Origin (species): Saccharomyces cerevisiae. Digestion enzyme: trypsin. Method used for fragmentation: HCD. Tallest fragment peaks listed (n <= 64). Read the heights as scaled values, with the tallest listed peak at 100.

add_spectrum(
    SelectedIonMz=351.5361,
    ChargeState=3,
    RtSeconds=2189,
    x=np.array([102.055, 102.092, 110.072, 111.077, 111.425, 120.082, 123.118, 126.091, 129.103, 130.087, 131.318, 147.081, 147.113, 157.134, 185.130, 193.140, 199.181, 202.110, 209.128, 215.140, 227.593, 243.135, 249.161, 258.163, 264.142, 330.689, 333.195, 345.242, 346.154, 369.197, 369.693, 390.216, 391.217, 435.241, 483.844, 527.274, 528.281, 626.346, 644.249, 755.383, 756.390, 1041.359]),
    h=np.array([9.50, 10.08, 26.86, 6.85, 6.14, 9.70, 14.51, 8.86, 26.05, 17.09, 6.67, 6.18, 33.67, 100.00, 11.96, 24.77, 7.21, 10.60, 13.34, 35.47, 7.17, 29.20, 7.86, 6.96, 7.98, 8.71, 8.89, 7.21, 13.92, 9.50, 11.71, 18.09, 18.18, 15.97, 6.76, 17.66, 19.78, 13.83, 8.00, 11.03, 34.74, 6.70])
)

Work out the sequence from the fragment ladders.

With m/z 351.5361 and charge 3+, the precursor has a neutral mass of 1051.586 Da.

The y ladder begins at 19.018 (water plus a proton) and is read from the C-terminus:
y1 147.113: +128.095 = K
y2 333.195: +186.082 = W
y3 390.216: +57.021 = G
y4 527.274: +137.058 = H
y5 626.346: +99.072 = V
y6 755.383: +129.037 = E
Remainder from the last y ion to MH+: 297.21 = an unresolved gap

From these steps alone: <297.21>EVHGWK.

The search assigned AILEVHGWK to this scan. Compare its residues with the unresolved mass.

297.21 Da is AIL, whose residues add up to 297.205.
Calculated mass 1051.581 Da; observed 1051.586 Da.

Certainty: 99%
Ions assigned: 102.055 = immonium E; 110.072 = immonium H; 111.077 = immonium H iso1; 129.103 = y(1)-H2O; 130.087 = y(1)-NH3; 147.113 = y(1); 157.134 = a(2); 185.130 = b(2); 215.140 = internal LE-CO; 243.135 = internal LE; 264.142 = y(4)^2; 333.195 = y(2); 369.197 = y(6)-H2O^2; 390.216 = y(3); 527.274 = y(4); 626.346 = y(5); 755.383 = y(6)